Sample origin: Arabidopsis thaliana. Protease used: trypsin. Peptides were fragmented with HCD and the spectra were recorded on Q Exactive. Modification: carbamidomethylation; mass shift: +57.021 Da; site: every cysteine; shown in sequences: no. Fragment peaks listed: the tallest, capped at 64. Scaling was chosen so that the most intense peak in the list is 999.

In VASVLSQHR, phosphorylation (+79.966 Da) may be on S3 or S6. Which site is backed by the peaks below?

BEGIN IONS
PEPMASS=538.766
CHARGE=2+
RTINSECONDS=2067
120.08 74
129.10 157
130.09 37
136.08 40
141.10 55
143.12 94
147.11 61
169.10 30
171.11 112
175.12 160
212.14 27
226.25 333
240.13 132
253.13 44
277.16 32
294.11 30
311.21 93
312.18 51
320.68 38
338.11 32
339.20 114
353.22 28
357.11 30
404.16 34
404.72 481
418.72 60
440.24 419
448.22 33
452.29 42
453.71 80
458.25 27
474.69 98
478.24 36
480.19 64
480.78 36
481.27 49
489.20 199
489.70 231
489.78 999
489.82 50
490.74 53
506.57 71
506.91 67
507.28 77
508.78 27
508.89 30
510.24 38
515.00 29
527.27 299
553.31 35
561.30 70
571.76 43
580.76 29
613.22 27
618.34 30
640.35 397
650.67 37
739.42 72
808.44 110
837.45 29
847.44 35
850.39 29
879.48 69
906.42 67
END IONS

The modification is on S3: VAS(ph)VLSQHR. y4 at 527.27, y5 at 640.35 and y6 at 739.42 can be matched with the modification on S3, but not with it on S6.

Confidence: firm, 99%
Identified fragments:
175.12 y1 +R
312.18 y2 +H
527.27 y4 +SQ
640.35 y5 +L
320.68 y5²⁺
739.42 y6 +V
906.42 y7 +S(ph)
453.71 y7²⁺
171.11 b2 +VA
338.11 b3 +S(ph)
510.24 y4-NH3
808.44 y7-H3PO4
404.72 y7-H3PO4²⁺
879.48 y8-H3PO4
240.13 b3-H3PO4
339.20 b4-H3PO4
452.29 b5-H3PO4
143.12 a2
489.78 precursor-H3PO4²⁺